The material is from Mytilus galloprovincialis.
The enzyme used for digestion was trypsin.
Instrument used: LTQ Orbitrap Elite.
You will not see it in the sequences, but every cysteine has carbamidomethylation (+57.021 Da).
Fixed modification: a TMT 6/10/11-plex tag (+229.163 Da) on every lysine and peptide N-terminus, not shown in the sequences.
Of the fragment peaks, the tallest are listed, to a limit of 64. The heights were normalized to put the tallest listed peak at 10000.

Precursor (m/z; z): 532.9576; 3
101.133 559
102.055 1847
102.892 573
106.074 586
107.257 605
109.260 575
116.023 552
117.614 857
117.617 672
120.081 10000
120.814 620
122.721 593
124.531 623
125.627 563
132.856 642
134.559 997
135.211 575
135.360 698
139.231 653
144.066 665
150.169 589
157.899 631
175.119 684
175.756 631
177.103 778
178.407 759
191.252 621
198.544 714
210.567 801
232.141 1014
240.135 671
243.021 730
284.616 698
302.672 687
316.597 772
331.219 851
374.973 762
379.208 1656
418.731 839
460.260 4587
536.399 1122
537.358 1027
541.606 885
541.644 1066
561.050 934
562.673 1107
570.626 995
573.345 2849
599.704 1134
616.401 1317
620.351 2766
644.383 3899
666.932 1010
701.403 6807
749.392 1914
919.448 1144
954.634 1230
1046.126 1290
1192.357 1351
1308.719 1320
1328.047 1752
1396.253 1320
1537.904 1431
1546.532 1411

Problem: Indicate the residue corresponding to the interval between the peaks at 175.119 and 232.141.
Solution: Delta = 57.022; match: glycine (G) (residue mass 57.021).

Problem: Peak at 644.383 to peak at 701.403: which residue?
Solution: Measured gap 57.020 versus residue mass 57.021: a match to glycine (G).

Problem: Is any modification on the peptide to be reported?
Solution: No, nothing to report.

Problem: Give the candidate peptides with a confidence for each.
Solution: TELAGFEQLFGR
Certainty: 0.99
Other candidates: n/a

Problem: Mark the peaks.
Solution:
  102.055 immonium E
  120.081 immonium F
  175.119 y1
  232.141 y2
  331.219 b1
  379.208 y3
  460.260 b2
  573.345 b3
  620.351 y5
  644.383 b4
  701.403 b5
  749.392 y6

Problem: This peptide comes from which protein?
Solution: UTP--glucose-1-phosphate uridylyltransferase (MGAL_10B071031, A0A8B6ET33), residues 68 to 79.

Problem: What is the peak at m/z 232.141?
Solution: What appears at m/z 232.141 is y2, namely the last 2 residues (GR), charge 1+.

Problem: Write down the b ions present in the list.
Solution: b1, b2, b3, b4 and b5.

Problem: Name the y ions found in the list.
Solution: y1, y2, y3, y5 and y6.